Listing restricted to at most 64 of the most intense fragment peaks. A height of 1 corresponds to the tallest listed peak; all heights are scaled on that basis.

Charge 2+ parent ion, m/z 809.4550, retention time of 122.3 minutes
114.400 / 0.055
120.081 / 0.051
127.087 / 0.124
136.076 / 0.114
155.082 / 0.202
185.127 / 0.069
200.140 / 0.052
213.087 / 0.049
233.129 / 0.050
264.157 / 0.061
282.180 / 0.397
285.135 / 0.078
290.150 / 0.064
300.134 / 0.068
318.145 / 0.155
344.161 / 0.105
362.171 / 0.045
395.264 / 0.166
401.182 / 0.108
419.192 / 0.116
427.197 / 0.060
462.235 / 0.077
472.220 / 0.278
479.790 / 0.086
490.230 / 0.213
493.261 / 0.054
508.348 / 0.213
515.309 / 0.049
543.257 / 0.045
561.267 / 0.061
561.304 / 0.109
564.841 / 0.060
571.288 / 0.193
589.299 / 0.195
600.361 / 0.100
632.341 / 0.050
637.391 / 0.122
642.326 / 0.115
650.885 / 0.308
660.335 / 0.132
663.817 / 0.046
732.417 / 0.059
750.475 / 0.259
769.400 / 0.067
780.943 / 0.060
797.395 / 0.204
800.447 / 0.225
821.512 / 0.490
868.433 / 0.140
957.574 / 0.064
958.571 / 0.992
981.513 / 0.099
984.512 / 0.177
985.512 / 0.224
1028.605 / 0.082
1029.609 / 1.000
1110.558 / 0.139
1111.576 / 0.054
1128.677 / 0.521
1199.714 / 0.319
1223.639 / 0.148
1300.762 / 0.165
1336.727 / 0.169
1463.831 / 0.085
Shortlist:
  GPYTAVAHALEIIPR(+10): 99%
Modifications: a heavy SILAC label on R15
Elemental formula: C68[13C]6H118N16[15N]4O20
Share of listed intensity explained: 88%
Bond coverage: 14 of 14
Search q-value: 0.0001
Source protein: T-complex protein 1 subunit gamma (CCT3, P48605)
Location: 431-445
Observed mass: 1616.895 Da
Labelled peaks:
114.400 / 0.055 <?>
120.081 / 0.051 <?>
127.087 / 0.124 <a2>
136.076 / 0.114 <Y immonium>
155.082 / 0.202 <b2>
185.127 / 0.069 <y1>
200.140 / 0.052 <?>
213.087 / 0.049 <?>
233.129 / 0.050 <?>
264.157 / 0.061 <?>
282.180 / 0.397 <y2>
285.135 / 0.078 <?>
290.150 / 0.064 <a3>
300.134 / 0.068 <b3-H2O>
318.145 / 0.155 <b3>
344.161 / 0.105 <PYT-H2O internal>
362.171 / 0.045 <PYT internal>
395.264 / 0.166 <y3>
401.182 / 0.108 <b4-H2O>
419.192 / 0.116 <b4>
427.197 / 0.060 <?>
462.235 / 0.077 <a5>
472.220 / 0.278 <b5-H2O>
479.790 / 0.086 <y8^2>
490.230 / 0.213 <b5>
493.261 / 0.054 <?>
508.348 / 0.213 <y4>
515.309 / 0.049 <y9^2>
543.257 / 0.045 <?>
561.267 / 0.061 <?>
561.304 / 0.109 <a6>
564.841 / 0.060 <y10^2>
571.288 / 0.193 <b6-H2O>
589.299 / 0.195 <b6>
600.361 / 0.100 <y11^2>
632.341 / 0.050 <a7>
637.391 / 0.122 <y5>
642.326 / 0.115 <b7-H2O>
650.885 / 0.308 <y12^2>
660.335 / 0.132 <b7>
663.817 / 0.046 <?>
732.417 / 0.059 <y13^2>
750.475 / 0.259 <y6>
769.400 / 0.067 <a8>
780.943 / 0.060 <y14^2>
797.395 / 0.204 <b8>
800.447 / 0.225 <prec-H2O^2>
821.512 / 0.490 <y7>
868.433 / 0.140 <b9>
957.574 / 0.064 <?>
958.571 / 0.992 <y8>
981.513 / 0.099 <b10>
984.512 / 0.177 <?>
985.512 / 0.224 <?>
1028.605 / 0.082 <?>
1029.609 / 1.000 <y9>
1110.558 / 0.139 <b11>
1111.576 / 0.054 <?>
1128.677 / 0.521 <y10>
1199.714 / 0.319 <y11>
1223.639 / 0.148 <b12>
1300.762 / 0.165 <y12>
1336.727 / 0.169 <b13>
1463.831 / 0.085 <y13>

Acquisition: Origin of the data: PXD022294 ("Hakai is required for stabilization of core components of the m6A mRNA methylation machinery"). Origin (species): Drosophila melanogaster. Experimental condition: strain: S2R+; material: cells; silac mix: Hakai knockdown (heavy) vs lacZ control knockdown (light), forward. Peptides were generated by digestion with trypsin. Run on Q Exactive Plus, fragmented with HCD.